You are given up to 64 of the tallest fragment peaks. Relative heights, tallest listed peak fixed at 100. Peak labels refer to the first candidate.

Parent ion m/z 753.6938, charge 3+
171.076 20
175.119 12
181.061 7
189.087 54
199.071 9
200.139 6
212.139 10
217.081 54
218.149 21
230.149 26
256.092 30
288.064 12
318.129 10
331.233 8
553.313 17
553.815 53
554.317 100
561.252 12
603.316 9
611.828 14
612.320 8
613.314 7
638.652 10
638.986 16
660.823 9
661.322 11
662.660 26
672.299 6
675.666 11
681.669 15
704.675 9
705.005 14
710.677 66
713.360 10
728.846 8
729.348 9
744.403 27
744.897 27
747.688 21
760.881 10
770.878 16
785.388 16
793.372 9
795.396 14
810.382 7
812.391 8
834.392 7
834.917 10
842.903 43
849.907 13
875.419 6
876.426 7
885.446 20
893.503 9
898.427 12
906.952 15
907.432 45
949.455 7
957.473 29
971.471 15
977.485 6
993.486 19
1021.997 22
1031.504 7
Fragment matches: 189.087 -> a2 | 199.071 -> b2-H2O | 200.139 -> y2-H2O | 217.081 -> b2 | 218.149 -> y2 | 318.129 -> b3 | 331.233 -> y3 | 561.252 -> b5 | 603.316 -> b10++ | 660.823 -> b11++ | 661.322 -> b11++ iso1 | 681.669 -> y15+++ | 747.688 -> precursor-H2O+++ | 760.881 -> b13++ | 793.372 -> y11++ | 849.907 -> y12++ | 898.427 -> y13-H2O++ | 907.432 -> y13++ | 971.471 -> y14++ | 1021.997 -> y15++
Proposed sequence: SETKDLLFRDDTVC[+305.0682]LAK (confidence 90%)
Molecular formula: C94H155N25O35S2
Precursor error: +1.6 ppm
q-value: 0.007
Species: Homo sapiens
Observed mass: 2258.060 Da

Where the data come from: The sample was prepared from Homo sapiens. Enzymatic digestion was performed using trypsin. These are HCD spectra acquired on Q Exactive.